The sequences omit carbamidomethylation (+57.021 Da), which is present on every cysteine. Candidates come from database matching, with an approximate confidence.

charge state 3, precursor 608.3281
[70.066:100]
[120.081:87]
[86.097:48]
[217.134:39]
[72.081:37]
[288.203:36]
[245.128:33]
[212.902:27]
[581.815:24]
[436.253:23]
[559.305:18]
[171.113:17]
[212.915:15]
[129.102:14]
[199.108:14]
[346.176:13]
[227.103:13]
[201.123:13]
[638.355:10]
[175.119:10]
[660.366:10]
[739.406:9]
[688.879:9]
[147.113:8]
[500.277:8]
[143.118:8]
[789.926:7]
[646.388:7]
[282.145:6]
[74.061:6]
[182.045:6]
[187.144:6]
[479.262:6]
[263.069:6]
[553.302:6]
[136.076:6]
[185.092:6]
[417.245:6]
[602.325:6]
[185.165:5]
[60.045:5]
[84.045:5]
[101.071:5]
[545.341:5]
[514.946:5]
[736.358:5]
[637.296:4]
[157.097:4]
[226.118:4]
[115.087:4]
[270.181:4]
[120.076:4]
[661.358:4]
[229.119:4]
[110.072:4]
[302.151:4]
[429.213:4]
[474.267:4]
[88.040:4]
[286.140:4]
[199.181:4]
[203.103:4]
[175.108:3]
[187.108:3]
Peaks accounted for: immonium S = 60.045, immonium P = 70.066, immonium T = 74.061, immonium E-H2O = 84.045, immonium L/I = 86.097, immonium Q = 101.071, immonium F = 120.081, int(IG-CO) = 143.118, int(IG) = 171.113, int(TT-CO) = 175.108, y1 = 175.119, int(TT-H2O) = 185.092, int(PT) = 199.108, int(TT) = 203.103, a2 = 217.134, int(PQ) = 226.118, b2 = 245.128, y2 = 288.203, b3 = 346.176, y3 = 417.245, b4-H2O = 429.213, y7^2 = 436.253, y4 = 545.341, y9^2 = 553.302, y15^3 = 559.305, y10^2 = 581.815, parent-H2O^3 = 602.325, y11^2 = 638.355, y5 = 646.388, b6 = 661.358, y12^2 = 688.879, y13^2 = 739.406, y14^2 = 789.926
Peptide candidates:
- FPTTTIGSFPQTKEIR - near certain
Modified residues: none; Share of listed intensity explained: 70%; Bonds covered: 13 of 15; Protein's organism: Cryptococcus neoformans; Residues whose order the peaks leave open: S8-F9, P10-Q11

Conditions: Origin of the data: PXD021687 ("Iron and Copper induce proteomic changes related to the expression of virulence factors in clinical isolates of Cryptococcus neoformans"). Taxon: Cryptococcus neoformans VNI. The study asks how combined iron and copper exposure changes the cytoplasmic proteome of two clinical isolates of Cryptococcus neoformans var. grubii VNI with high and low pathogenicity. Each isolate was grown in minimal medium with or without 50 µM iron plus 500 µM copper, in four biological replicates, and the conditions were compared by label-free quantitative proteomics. Cells were broken by bead beating in lysis buffer and the cytoplasmic extract was cleaned on a concentrator gel. Proteins were reduced, alkylated and digested in-gel with trypsin. Label-free nanoLC-MS/MS was run on an EASY-nLC1000 with a Q Exactive HF. Sample details: strain: clinical isolate 2807 (VNI); material: cytoplasmic protein extract of yeast cells; medium: minimal medium. Protein digestion was performed with trypsin. MS instrument: Q Exactive HF.